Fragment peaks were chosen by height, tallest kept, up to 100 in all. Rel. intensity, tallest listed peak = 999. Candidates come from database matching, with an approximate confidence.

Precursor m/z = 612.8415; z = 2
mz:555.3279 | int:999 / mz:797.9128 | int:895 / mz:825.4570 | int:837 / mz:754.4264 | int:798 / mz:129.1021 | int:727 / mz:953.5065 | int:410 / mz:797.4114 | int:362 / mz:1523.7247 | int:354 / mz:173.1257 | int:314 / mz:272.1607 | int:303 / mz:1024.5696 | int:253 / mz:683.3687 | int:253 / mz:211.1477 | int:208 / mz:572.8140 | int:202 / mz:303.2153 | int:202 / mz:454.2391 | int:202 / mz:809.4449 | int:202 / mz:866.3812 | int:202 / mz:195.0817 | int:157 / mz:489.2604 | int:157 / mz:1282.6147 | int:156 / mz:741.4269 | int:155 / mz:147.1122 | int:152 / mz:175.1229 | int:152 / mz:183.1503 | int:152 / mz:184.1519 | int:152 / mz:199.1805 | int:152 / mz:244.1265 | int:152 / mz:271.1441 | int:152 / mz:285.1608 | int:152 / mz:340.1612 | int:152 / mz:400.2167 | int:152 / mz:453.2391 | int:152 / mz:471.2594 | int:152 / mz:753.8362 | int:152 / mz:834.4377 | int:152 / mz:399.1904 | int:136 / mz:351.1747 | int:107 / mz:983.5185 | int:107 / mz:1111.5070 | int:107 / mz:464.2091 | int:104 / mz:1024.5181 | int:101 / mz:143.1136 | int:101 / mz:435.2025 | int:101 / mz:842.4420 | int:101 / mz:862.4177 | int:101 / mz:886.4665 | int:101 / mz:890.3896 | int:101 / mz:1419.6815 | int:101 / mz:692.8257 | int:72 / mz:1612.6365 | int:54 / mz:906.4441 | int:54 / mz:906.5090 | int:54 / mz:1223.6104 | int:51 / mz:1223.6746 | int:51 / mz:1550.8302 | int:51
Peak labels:
- 555.3279: y5
- 754.4264: y7 +AQ
- 825.4570: y8 +A
- 1024.5696: y10 +AQ
- 272.1607: b3 +SLA
- 400.2167: b4 +Q
- 471.2594: b5 +A
- 953.5065: b10
- 453.2391: b5-H2O
- 173.1257: a2
Best candidate: SLAQAAQPSVPR (0.99)
Mods: none | Molecular formula: C52H89N17O17 | Theoretical neutral mass: 1223.6622 Da | Share of listed intensity explained: 36% | Backbone bonds with an ion: 6 of 11 | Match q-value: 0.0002

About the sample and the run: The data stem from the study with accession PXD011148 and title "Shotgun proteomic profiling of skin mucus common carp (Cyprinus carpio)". Taxonomy: Cyprinus carpio. Recorded for this sample: material: skin mucus; treatment: Ichthyophthirius multifiliis exposure by cohabitation; time: 9 days post-exposure; group: exposed 9 days. Digestion enzyme: trypsin. Data acquired on TripleTOF 5600.